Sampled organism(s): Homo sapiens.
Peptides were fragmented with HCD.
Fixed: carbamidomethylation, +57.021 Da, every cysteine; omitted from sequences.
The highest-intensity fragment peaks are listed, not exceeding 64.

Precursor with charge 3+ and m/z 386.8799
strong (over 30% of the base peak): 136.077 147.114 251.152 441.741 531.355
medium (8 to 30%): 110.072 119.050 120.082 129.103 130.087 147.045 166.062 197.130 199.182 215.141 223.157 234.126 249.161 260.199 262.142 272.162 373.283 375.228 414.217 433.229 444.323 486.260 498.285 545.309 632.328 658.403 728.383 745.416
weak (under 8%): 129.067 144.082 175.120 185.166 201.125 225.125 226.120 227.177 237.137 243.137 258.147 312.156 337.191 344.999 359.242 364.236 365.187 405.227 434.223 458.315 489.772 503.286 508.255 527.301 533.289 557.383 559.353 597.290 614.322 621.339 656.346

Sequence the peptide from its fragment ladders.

A precursor at m/z 386.8799 with charge 3+ means a neutral mass of 1157.618 Da.

y series, read from the C-terminus, beginning at water plus a proton (19.018):
y1 147.114: +128.096 = K
y2 262.142: +115.028 = D
y3 375.228: +113.086 = L/I
y4 503.286: +128.058 = Q
y5 632.328: +129.042 = E
y6 745.416: +113.088 = L/I
Whole peptide (MH+) minus the last y ion: 413.21 = a gap that this step does not resolve

Here is the b series, read from the N-terminus and starting from a proton (1.007):
b 414.217: +413.210 = a gap that this step does not resolve
b 527.301: +113.084 = L/I
b 656.346: +129.045 = E

Putting the steps together: [413.210 Da]LEQLDK. This is not a full sequence. Mass does not tell L from I, so L stands for either.

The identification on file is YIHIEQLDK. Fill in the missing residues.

413.210: YIH, 413.206 by calculation
The peptide's calculated mass is 1157.608 Da.

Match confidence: 99%
Peaks accounted for: 110.072 -> imm H, 129.103 -> y1-H2O, 130.087 -> y1-NH3, 136.077 -> imm Y, 147.114 -> y1, 215.141 -> internal-IE-CO, 223.157 -> internal-IH-CO, 225.125 -> internal-IE-H2O, 243.137 -> internal-IE, 249.161 -> a2, 251.152 -> internal-IH, 262.142 -> y2, 364.236 -> internal-IHI, 375.228 -> y3, 414.217 -> b3, 433.229 -> y7-NH3 2+, 441.741 -> y7 2+, 486.260 -> y4-NH3, 489.772 -> y8-NH3 2+, 498.285 -> y8 2+, 503.286 -> y4, 508.255 -> internal-HIEQ, 527.301 -> b4, 614.322 -> y5-H2O, 632.328 -> y5, 656.346 -> b5, 728.383 -> y6-NH3, 745.416 -> y6